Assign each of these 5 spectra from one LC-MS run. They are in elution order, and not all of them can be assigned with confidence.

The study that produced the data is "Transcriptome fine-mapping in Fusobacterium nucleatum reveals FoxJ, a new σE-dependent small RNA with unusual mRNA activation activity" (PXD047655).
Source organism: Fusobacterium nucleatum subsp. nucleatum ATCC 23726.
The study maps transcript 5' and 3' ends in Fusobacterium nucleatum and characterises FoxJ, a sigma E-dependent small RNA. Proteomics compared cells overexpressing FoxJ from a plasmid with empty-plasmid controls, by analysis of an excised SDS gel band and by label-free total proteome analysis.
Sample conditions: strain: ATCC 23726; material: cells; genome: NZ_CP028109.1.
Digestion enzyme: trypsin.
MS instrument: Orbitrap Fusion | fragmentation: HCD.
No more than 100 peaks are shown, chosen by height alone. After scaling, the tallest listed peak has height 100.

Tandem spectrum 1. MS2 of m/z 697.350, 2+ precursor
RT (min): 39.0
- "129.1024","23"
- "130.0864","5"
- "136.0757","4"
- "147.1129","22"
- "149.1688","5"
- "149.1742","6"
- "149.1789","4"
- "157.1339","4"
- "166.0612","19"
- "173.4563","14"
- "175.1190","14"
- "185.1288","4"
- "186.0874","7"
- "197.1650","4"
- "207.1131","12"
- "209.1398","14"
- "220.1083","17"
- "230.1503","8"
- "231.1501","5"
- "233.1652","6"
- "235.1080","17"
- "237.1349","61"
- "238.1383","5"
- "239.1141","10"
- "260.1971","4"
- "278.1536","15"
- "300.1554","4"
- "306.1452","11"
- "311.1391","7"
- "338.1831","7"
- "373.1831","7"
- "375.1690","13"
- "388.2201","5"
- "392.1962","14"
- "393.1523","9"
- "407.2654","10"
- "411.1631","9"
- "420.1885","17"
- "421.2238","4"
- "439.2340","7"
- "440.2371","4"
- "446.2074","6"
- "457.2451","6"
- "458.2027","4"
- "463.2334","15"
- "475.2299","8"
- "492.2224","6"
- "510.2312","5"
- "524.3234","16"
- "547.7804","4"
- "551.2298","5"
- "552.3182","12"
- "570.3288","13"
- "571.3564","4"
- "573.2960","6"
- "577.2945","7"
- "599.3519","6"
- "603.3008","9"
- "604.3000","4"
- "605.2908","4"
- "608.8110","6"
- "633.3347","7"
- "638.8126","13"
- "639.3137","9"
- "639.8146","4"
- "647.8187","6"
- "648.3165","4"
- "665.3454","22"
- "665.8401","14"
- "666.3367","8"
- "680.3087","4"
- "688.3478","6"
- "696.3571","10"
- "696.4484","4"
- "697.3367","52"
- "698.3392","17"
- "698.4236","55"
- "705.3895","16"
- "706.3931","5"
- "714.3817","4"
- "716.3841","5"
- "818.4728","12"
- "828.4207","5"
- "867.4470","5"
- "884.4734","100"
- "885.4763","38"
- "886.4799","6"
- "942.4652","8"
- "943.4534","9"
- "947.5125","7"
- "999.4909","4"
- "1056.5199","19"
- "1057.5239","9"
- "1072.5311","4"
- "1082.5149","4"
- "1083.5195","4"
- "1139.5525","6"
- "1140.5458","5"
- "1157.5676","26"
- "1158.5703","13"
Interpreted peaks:
884.4734 → y8
237.1349 → b2
885.4763 → y8 iso1
1157.5676 → y11
1056.5199 → y10
209.1398 → a2
175.1190 → y1
1158.5703 → y11 iso1
638.8126 → y12-18^2
1057.5239 → y10 iso1
411.1631 → int(HTGD)
603.3008 → y5
639.3137 → y12-18^2 iso1
338.1831 → b3
886.4799 → y8 iso2
1139.5525 → y11-18
647.8187 → y12^2
688.3478 → parent-18^2
492.2224 → b5-18
510.2312 → b5
238.1383 → b2 iso1
716.3841 → y6
867.4470 → y8-17
1140.5458 → y11-18 iso1
136.0757 → immonium Y
639.8146 → y12-18^2 iso2
648.3165 → y12^2 iso1
604.3000 → y5 iso1
Best candidate: VHTGDPAIYGAHR [confident, 99%]
Chemical formula: C61H92N20O18
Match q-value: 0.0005

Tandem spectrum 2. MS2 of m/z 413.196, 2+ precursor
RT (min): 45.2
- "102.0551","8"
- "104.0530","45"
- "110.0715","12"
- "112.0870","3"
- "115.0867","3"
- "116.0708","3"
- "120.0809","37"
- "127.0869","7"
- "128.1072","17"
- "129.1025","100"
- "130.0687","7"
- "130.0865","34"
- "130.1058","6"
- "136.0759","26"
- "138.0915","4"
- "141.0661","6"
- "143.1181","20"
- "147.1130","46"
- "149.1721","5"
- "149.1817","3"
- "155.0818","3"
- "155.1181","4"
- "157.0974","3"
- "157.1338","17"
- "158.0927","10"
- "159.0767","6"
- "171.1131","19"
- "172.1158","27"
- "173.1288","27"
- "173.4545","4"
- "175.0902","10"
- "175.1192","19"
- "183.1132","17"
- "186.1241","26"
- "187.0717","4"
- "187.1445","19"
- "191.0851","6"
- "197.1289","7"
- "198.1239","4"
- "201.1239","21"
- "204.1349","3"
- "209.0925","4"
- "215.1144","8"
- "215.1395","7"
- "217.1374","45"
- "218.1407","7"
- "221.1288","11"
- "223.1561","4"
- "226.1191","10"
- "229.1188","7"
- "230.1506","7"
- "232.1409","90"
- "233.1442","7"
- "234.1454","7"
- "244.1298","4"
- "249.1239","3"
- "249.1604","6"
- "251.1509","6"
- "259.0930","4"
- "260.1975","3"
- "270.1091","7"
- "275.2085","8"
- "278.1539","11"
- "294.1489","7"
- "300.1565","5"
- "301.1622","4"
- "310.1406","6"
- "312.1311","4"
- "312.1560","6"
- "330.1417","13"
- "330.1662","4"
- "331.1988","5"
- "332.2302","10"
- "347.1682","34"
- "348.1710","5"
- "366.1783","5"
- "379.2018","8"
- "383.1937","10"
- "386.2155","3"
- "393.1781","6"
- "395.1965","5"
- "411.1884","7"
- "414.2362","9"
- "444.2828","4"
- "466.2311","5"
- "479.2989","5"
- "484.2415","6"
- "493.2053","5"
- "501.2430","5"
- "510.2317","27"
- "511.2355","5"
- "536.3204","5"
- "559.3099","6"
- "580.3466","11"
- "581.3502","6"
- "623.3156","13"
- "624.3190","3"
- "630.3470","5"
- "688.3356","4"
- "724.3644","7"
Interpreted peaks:
129.1025 → y1-18
147.1130 → y1
104.0530 → immonium M
130.0865 → y1-17
175.0902 → a2
230.1506 → y2-64
294.1489 → y2
312.1560 → y5^2
130.1058 → y1-18 iso1
559.3099 → y5-64
331.1988 → y3-64
630.3470 → y6-64
395.1965 → y3
444.2828 → y4-64
Best candidate: MADLTM(+15.99)K [leaning, 75%]; or M(+15.99)ADLTMK [doubtful, 15%]
The doubt is over which residue is modified.
Likely also present: VTLYDGR (2+), giving y1 175.1192, b2 201.1239, y2 232.1409, y3 347.1682, y4 510.2317, y5 623.3156, y6 724.3644

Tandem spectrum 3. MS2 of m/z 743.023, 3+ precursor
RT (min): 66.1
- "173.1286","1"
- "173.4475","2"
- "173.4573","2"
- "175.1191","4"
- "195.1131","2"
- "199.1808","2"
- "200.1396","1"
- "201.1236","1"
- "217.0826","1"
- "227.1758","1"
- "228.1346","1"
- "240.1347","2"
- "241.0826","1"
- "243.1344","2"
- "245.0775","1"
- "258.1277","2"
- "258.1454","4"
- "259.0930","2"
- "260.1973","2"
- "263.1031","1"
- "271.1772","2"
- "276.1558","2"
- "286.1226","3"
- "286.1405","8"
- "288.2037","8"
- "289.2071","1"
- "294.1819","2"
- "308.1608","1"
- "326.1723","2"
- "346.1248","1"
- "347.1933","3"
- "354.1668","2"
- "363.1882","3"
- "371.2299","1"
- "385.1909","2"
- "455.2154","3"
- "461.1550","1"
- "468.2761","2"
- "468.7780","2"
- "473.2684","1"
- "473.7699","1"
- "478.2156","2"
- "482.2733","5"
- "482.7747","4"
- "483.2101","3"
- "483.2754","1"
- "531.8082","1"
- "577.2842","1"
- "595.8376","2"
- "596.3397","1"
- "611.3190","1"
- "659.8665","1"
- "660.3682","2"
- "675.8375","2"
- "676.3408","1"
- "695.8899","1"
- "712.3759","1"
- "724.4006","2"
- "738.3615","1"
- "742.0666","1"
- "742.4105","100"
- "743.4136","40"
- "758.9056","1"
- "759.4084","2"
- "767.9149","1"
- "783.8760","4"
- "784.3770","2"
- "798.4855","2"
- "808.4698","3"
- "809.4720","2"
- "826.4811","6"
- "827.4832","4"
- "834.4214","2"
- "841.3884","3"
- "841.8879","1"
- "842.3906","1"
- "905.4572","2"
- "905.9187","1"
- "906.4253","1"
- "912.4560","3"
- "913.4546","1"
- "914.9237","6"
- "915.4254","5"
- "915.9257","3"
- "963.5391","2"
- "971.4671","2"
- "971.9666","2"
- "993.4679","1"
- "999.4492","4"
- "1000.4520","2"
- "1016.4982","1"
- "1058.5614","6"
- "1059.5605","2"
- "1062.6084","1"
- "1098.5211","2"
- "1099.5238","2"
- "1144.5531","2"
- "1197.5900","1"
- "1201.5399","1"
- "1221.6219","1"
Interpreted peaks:
286.1405 → b3
914.9237 → y15^2
1058.5614 → y9
915.4254 → y15^2 iso1
258.1454 → a3
783.8760 → y13^2
347.1933 → y3
915.9257 → y15^2 iso2
841.3884 → y14^2
971.4671 → y16^2
971.9666 → y16^2 iso1
1059.5605 → y9 iso1
675.8375 → y11^2
276.1558 → y2
784.3770 → y13^2 iso1
841.8879 → y14^2 iso1
842.3906 → y14^2 iso2
905.9187 → y15-18^2
461.1550 → int(DTDE)
1221.6219 → y10
676.3408 → y11^2 iso1
346.1248 → int(TDE)
906.4253 → y15-18^2 iso1
712.3759 → int(PNRKTD)
611.3190 → y10^2
Best candidate: GDIIFDTDEYPNRKTDAEK [confident, 99%]
Chemical formula: C96H147N25O36
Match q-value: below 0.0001
Likely also present: ALREVVGTHVQQAGSLVDSEK (3+), giving y3 363.1882, y4 478.2156, y5 577.2842, b8 826.4811, y8 834.4214, y9 905.4572, b9 963.5391, b10 1062.6084

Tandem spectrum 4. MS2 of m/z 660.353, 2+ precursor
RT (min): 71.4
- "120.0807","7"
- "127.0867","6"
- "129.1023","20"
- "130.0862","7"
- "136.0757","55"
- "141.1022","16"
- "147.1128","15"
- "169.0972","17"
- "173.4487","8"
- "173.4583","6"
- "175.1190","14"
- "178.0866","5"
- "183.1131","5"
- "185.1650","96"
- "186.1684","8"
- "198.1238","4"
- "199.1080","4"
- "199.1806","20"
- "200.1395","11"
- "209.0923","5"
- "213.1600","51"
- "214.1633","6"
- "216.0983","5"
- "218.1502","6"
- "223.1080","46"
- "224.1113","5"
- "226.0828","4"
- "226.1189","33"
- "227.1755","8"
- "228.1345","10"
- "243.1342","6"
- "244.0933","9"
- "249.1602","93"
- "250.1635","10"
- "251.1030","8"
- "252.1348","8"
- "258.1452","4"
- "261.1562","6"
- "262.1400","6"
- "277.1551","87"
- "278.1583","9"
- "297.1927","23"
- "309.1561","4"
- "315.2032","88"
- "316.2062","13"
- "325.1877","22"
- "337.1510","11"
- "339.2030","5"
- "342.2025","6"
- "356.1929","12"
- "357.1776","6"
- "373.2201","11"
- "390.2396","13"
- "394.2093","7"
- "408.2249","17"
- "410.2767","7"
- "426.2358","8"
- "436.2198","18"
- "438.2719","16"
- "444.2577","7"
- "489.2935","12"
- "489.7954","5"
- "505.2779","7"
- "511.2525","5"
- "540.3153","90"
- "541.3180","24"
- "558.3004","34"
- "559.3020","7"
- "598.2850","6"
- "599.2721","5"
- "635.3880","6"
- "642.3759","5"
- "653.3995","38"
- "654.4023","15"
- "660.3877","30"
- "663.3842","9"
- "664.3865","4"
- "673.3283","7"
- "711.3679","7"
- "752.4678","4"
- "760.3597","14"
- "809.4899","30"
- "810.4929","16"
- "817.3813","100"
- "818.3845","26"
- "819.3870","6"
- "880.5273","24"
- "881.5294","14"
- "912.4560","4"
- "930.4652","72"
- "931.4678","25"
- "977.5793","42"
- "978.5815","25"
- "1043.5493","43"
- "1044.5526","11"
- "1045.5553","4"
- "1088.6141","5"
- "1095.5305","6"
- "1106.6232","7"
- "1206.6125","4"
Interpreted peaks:
817.3813 → y8
249.1602 → a2
277.1551 → b2
930.4652 → y9
136.0757 → immonium Y
1043.5493 → y10
558.3004 → y5
818.3845 → y8 iso1
931.4678 → y9 iso1
760.3597 → y7
175.1190 → y1
390.2396 → b3
356.1929 → y3-17
1044.5526 → y10 iso1
373.2201 → y3
250.1635 → a2 iso1
278.1583 → b2 iso1
673.3283 → y6
444.2577 → y4
559.3020 → y5 iso1
819.3870 → y8 iso2
912.4560 → y9-18
1206.6125 → y11
1045.5553 → y10 iso2
258.1452 → int(LGS)
Best candidate: IYILGSDNAPTR [confident, 99%]
Chemical formula: C58H94N16O19
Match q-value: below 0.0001
Likely also present: VIEPAGVLPQPAK (2+), giving y1 147.1128, b2 213.1600, y2 218.1502, y3 315.2032, b3 342.2025, y5 540.3153, y6 653.3995, y7 752.4678, y8 809.4899, y9 880.5273, y10 977.5793, y11 1106.6232

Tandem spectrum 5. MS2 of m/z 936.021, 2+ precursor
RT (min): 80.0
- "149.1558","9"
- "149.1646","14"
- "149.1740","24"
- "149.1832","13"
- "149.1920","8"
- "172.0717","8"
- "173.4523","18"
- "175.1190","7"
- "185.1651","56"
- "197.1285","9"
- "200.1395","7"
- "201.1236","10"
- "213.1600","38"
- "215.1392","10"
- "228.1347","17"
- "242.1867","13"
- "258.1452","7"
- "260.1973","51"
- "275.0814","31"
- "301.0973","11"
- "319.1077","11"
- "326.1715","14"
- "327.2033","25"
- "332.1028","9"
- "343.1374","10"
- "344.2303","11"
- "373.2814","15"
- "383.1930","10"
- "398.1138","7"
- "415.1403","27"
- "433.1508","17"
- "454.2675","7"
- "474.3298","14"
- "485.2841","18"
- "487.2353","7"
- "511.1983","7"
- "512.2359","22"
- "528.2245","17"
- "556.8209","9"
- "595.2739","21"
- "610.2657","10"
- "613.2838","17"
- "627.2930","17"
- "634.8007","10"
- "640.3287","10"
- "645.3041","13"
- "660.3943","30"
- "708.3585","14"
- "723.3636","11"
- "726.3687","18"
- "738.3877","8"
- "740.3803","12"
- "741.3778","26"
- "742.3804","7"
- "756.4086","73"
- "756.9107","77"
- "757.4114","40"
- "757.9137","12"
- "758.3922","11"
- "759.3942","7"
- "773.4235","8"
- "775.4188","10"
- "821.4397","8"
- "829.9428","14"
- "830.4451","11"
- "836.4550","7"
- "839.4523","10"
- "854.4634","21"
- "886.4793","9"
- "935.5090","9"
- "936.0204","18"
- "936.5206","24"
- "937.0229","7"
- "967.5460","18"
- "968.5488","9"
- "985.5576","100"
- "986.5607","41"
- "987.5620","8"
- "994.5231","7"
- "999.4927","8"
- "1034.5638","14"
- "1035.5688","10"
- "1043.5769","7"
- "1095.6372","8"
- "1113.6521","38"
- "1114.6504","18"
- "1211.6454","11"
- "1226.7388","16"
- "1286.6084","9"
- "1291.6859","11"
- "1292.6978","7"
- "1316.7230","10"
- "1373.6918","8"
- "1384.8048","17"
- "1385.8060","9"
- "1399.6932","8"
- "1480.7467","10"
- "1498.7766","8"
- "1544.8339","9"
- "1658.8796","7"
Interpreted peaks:
985.5576 → y9
185.1651 → a2
260.1973 → y2
986.5607 → y9 iso1
213.1600 → b2
1113.6521 → y10
275.0814 → int(NC(+57.02))
660.3943 → y6
327.2033 → b3
936.5206 → parent^2 iso1
512.2359 → int(PLDGE)
967.5460 → y9-18
1114.6504 → y10 iso1
936.0204 → parent^2
613.2838 → int(PLDGET)
627.2930 → b6-18
433.1508 → int(NC(+57.02)GT)
228.1347 → int(IN)
1384.8048 → y13
1226.7388 → y11
373.2814 → y3
326.1715 → int(PLD)
829.9428 → y15^2
474.3298 → y4
645.3041 → b6
242.1867 → y2-18
740.3803 → b7-18
830.4451 → y15^2 iso1
319.1077 → int(C(+57.02)GT)
1211.6454 → b11
758.3922 → b7
301.0973 → int(C(+57.02)GT-18)
215.1392 → int(TI)
383.1930 → int(PLDG)
775.4188 → y7
1480.7467 → b14-18
332.1028 → int(NC(+57.02)G)
968.5488 → y9-18 iso1
886.4793 → b8
197.1285 → int(TI-18)
1544.8339 → y14
1385.8060 → y13 iso1
987.5620 → y9 iso2
1095.6372 → y10-18
1658.8796 → y15
937.0229 → parent^2 iso2
759.3942 → b7 iso1
200.1395 → int(IN-28)
487.2353 → b4
454.2675 → int(KPLD)
Best candidate: VINC(+57.02)GTIKPLDGETILK [confident, 99%]
Chemical formula: C82H143N21O26S
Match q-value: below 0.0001